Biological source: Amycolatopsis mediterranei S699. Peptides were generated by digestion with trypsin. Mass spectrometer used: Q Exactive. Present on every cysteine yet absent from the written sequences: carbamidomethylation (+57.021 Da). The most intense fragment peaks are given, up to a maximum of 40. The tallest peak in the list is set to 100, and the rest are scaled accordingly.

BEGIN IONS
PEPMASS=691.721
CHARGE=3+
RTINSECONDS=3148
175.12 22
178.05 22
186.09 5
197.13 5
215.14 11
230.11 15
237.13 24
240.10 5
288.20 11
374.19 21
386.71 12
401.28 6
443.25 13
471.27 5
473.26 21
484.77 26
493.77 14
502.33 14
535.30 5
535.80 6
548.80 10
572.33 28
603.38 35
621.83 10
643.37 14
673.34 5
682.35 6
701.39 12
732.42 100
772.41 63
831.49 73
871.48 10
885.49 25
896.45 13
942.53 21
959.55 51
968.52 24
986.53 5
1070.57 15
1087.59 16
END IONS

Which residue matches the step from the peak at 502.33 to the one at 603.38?
Spacing 101.05 -> threonine (T), residue mass 101.05.

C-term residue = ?
Arginine (R)

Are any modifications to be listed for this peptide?
Nope.

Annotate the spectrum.
175.12 y1 +R; 288.20 y2 +L; 401.28 y3 +L; 502.33 y4 +T; 603.38 y5 +T; 732.42 y6 +E; 831.49 y7 +V; 959.55 y8 +Q; 237.13 b2 +VH; 374.19 b3 +H; 473.26 b4 +V; 572.33 b5 +V; 643.37 b6 +A; 772.41 b7 +E; 386.71 b7++; 885.49 b8 +L; 443.25 b8++; 986.53 b9 +T; 493.77 b9++; 621.83 b11++ +QQ; 942.53 y8-NH3; 471.27 y8-H2O++; 1070.57 y9-NH3; 535.30 y9-H2O++; 968.52 b9-H2O; 484.77 b9-H2O++; 548.80 b10-H2O++; 197.13 internal-LT-H2O; 215.14 internal-LT; 230.11 internal-TQ; 535.80 y9-H2O++ 13C

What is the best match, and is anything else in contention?
  VHHVVAELTQQVETTLLR (0.99)